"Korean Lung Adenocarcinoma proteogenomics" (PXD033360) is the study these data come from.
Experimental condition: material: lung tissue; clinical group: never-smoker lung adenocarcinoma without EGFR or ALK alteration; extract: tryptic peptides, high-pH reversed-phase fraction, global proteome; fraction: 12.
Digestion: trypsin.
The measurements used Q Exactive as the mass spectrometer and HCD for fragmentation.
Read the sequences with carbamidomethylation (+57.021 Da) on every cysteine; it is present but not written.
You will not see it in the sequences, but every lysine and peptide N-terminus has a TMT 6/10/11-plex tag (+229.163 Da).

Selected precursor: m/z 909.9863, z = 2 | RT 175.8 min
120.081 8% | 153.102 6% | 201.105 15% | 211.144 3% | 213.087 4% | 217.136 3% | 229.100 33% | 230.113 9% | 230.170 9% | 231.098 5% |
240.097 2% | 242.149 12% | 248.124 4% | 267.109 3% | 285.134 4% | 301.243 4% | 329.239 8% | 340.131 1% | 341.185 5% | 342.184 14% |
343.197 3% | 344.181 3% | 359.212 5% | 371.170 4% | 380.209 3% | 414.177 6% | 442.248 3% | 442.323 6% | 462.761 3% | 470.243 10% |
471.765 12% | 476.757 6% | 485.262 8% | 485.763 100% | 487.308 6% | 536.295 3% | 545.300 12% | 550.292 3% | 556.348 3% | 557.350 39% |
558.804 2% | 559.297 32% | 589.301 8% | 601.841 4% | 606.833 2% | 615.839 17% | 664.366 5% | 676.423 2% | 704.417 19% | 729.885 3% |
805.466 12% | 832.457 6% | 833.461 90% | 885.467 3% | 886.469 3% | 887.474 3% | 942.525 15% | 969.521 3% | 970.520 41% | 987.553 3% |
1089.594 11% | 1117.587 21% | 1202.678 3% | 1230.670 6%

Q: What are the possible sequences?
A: VLDFEHFLPMLQT
Match confidence: 99%
Other possibilities: none

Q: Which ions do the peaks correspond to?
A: 248.124 y2, 589.301 y5, 329.239 b1, 442.323 b2, 557.350 b3, 704.417 b4, 833.461 b5, 970.520 b6, 485.763 b6++, 1117.587 b7, 559.297 b7++, 1230.670 b8, 615.839 b8++, 664.366 b9++, 729.885 b10++, 230.113 y2-H2O, 231.098 y2-NH3, 343.197 y3-H2O, 344.181 y3-NH3, 476.757 b6-H2O++, 550.292 b7-H2O++, 606.833 b8-H2O++, 301.243 a1, 676.423 a4, 805.466 a5, 942.525 a6, 1089.594 a7, 1202.678 a8, 201.105 internal PM-CO, 211.144 internal LP, 229.100 internal PM, 242.149 internal LQ, 267.109 internal EH, 285.134 internal HF, 342.184 internal LPM, 414.177 internal FEH, 470.243 internal PMLQ, 120.081 F immonium, 230.170 whole tag

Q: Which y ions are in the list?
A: y2 and y5.